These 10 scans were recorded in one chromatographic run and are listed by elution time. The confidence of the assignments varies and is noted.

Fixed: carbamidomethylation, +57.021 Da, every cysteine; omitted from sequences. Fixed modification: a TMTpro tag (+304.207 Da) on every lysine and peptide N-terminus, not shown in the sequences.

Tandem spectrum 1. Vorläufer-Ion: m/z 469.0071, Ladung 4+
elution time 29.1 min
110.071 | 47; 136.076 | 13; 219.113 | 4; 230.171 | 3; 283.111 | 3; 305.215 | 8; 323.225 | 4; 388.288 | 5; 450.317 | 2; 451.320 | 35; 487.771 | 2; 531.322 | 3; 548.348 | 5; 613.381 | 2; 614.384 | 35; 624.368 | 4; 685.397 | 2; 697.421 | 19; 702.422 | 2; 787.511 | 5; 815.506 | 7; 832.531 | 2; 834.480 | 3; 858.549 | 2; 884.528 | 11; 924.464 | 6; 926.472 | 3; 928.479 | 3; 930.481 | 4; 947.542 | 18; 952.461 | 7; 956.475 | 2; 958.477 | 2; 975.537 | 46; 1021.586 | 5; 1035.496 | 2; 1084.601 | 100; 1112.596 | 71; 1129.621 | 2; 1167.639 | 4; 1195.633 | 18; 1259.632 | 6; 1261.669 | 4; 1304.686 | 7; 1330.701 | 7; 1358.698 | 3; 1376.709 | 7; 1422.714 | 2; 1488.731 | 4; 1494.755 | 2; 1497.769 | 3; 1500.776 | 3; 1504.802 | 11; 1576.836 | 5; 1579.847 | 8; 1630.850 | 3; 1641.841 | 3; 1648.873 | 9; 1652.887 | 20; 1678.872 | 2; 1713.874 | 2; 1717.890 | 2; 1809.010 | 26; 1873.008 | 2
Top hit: SRPGLCHM[Oxidation]YK
Match confidence: 99%
Cleavages seen: 7 of 9 | From protein: Myelin basic protein (Mbp, P02688) | Position in protein: 76-85
Explained peaks: [(451.320, "y1"), (614.384, "y2"), (548.348, "b2"), (702.422, "b4"), (815.506, "b5"), (975.537, "b6"), (1112.596, "b7"), (1259.632, "b8"), (697.421, "y3-CH4SO"), (834.480, "y4-CH4SO"), (1261.669, "y8-CH4SO"), (531.322, "b2-NH3"), (685.397, "b4-NH3"), (1195.633, "b8-CH4SO"), (1358.698, "b9-CH4SO"), (787.511, "a5"), (947.542, "a6"), (1084.601, "a7"), (1873.008, "precursor"), (110.071, "imm. H"), (136.076, "imm. Y"), (305.215, "whole tag")]

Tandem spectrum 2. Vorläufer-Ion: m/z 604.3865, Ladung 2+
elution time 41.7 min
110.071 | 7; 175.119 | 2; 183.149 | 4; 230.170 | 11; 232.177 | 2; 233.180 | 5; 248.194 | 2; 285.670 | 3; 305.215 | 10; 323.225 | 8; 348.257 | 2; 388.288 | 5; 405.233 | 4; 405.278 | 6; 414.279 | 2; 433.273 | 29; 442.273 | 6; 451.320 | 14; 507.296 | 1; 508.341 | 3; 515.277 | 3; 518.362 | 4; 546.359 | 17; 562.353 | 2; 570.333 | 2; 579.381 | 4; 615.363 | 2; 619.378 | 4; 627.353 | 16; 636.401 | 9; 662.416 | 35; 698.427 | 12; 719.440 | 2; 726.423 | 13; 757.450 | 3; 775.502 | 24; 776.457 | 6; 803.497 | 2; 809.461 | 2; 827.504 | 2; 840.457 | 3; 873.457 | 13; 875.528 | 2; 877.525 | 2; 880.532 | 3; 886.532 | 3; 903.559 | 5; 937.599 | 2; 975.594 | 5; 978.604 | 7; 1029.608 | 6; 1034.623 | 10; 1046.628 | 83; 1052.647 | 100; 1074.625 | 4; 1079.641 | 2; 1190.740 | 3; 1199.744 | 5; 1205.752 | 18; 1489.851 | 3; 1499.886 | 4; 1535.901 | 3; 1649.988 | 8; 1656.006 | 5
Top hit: unknown

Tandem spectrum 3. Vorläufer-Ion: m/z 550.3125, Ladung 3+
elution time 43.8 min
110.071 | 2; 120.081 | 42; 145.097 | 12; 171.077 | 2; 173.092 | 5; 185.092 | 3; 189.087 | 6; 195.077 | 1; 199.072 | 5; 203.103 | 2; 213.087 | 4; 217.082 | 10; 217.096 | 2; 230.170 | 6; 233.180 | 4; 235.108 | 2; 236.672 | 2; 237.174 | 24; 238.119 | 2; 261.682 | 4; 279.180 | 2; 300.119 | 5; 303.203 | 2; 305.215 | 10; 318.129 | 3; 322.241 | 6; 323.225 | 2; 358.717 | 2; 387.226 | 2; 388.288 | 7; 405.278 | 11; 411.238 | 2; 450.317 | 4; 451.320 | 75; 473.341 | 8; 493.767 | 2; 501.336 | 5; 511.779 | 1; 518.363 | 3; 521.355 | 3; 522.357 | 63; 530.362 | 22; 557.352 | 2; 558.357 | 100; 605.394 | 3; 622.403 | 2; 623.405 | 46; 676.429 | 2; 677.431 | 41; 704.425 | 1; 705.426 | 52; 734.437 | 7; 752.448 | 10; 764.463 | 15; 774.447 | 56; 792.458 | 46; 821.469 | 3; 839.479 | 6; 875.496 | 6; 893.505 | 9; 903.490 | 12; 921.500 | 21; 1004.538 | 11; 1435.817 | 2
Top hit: not identified

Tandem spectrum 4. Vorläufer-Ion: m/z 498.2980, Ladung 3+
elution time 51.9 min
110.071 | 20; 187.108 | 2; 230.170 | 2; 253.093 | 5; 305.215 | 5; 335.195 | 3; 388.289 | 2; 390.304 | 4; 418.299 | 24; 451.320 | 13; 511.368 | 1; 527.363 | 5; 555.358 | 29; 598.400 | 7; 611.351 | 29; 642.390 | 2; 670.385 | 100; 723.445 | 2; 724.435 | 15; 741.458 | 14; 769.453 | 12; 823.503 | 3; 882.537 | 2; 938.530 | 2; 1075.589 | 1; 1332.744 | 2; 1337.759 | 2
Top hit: IHDVLCK
Match confidence: 99%
Cleavages seen: 6 of 6 | From protein: Leucine-rich PPR motif-containing protein, mitochondrial (Lrpprc, Q5SGE0) | Position in protein: 857-863
Explained peaks: [(451.320, "y1"), (611.351, "y2"), (724.435, "y3"), (823.503, "y4"), (938.530, "y5"), (1075.589, "y6"), (418.299, "b1"), (555.358, "b2"), (670.385, "b3"), (769.453, "b4"), (882.537, "b5"), (390.304, "a1"), (527.363, "a2"), (642.390, "a3"), (741.458, "a4"), (253.093, "internal HD"), (110.071, "imm. H"), (305.215, "whole tag")]

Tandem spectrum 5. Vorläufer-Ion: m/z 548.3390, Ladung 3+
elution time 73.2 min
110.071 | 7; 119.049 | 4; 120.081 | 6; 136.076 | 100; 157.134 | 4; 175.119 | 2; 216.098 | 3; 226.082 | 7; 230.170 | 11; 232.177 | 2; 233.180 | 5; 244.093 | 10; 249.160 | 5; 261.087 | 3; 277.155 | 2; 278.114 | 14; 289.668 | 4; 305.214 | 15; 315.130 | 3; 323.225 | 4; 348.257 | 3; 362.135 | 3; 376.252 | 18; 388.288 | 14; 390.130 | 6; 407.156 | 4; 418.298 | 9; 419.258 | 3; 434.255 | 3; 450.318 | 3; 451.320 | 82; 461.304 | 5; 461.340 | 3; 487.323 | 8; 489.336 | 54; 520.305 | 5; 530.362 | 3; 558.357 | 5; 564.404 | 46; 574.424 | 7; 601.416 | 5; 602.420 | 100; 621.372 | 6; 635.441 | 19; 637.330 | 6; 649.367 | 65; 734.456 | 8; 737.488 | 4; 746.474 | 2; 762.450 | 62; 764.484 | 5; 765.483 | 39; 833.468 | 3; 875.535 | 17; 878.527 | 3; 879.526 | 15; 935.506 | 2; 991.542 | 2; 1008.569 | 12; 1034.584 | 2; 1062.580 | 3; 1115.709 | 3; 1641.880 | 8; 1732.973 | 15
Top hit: ATIGVDFALK
Match confidence: 95%
Cleavages seen: 5 of 9
Explained peaks: [(451.320, "y1"), (564.404, "y2"), (635.441, "y3"), (376.252, "b1"), (746.474, "b5"), (1008.569, "b7"), (765.483, "y4-NH3"), (879.526, "y5-H2O"), (348.257, "a1"), (120.081, "imm. F"), (305.214, "whole tag")]

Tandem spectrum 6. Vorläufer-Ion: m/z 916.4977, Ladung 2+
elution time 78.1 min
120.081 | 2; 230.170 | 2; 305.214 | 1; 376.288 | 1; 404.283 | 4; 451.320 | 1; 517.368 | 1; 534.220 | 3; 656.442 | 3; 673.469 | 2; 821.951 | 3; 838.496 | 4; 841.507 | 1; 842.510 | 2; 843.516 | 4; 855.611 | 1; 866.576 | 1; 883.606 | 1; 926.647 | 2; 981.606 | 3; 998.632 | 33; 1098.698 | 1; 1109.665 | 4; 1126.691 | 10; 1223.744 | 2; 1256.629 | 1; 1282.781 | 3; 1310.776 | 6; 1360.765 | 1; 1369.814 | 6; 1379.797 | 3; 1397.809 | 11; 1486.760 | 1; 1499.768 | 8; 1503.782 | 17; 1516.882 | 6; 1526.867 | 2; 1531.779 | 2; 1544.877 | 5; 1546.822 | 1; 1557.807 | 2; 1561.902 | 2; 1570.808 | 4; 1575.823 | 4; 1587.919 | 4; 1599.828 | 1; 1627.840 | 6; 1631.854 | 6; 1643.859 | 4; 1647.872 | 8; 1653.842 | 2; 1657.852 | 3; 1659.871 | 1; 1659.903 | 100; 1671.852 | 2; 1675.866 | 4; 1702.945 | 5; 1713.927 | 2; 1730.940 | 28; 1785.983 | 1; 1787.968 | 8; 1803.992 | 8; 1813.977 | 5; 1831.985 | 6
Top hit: not identified

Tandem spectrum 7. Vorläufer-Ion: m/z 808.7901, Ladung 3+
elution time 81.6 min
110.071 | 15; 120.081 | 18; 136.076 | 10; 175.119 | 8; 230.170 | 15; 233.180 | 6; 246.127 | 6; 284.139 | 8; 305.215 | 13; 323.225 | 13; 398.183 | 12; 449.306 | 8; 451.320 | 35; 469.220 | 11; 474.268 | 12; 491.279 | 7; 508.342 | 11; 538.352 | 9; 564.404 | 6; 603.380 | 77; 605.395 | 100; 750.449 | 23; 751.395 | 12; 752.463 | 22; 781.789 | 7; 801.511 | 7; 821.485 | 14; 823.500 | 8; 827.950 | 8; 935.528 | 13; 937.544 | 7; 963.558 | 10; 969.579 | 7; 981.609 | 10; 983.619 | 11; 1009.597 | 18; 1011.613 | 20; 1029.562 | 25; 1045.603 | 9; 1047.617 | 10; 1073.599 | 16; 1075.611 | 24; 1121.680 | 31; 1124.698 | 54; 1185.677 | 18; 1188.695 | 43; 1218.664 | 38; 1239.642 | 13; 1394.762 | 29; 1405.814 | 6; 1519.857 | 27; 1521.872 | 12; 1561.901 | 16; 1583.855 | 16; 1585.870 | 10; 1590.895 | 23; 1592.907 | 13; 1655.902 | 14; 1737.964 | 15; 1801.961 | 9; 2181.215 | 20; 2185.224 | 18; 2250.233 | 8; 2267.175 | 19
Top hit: unidentified

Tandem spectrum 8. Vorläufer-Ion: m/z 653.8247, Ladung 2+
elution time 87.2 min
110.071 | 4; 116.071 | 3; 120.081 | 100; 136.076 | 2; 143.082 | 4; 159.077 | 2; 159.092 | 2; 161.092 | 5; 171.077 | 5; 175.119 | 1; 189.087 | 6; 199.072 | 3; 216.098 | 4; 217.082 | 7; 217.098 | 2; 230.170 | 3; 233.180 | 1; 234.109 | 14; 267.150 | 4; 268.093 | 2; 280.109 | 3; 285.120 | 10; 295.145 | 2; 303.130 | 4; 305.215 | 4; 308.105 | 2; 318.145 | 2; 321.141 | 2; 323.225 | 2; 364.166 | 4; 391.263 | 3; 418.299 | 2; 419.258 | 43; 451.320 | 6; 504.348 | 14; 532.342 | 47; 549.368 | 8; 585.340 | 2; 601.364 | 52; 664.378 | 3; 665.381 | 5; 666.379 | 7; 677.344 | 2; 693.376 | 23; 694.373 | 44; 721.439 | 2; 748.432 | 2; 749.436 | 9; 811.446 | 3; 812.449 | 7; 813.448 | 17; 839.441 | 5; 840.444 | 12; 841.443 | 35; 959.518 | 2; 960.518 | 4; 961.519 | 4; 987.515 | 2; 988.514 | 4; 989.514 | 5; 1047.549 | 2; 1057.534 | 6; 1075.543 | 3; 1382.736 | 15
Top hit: none found

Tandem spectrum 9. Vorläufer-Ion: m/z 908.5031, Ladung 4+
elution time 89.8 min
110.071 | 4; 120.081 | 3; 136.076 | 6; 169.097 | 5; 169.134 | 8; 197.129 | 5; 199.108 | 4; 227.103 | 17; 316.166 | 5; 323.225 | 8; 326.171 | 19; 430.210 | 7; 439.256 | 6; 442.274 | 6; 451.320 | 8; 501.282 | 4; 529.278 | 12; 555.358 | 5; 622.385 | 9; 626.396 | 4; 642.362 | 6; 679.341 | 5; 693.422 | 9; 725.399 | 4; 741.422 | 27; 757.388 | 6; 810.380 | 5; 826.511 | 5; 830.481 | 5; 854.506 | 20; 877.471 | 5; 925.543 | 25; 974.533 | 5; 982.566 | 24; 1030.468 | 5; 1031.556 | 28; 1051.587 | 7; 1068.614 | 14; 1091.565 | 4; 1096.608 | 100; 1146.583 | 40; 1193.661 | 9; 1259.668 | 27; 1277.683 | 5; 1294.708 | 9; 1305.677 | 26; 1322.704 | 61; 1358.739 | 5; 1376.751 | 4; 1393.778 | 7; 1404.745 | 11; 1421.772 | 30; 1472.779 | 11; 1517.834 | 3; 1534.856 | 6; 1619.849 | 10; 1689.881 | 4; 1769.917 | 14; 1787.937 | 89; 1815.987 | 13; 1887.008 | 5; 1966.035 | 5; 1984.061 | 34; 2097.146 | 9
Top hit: unidentified

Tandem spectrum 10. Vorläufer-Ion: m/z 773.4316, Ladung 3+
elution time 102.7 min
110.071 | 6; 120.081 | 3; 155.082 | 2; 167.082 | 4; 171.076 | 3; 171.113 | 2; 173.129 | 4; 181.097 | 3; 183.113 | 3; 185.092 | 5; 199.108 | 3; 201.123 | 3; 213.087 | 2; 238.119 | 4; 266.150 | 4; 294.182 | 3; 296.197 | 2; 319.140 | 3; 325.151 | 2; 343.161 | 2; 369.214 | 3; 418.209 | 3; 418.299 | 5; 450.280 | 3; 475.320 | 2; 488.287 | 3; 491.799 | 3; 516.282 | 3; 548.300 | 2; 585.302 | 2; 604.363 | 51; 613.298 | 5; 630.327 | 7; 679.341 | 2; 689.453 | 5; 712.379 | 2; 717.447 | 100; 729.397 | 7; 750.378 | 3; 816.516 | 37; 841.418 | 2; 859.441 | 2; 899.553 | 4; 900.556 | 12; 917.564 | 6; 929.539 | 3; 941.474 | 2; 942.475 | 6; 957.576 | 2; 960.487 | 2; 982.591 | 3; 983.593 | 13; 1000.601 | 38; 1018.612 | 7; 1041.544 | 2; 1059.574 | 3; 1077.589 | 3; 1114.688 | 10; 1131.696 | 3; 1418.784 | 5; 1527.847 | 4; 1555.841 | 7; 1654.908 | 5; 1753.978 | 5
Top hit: not identified

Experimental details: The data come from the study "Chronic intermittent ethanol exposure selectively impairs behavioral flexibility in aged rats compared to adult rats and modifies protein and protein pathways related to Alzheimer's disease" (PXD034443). The analysed material came from Rattus norvegicus. Recorded for this sample: material: hippocampus; time: young adult (8 weeks old at start); tmt mix: ethanol gavage and water gavage rats; fraction: 11. The proteins underwent trypsin digestion. Acquisition instrument: Q Exactive HF.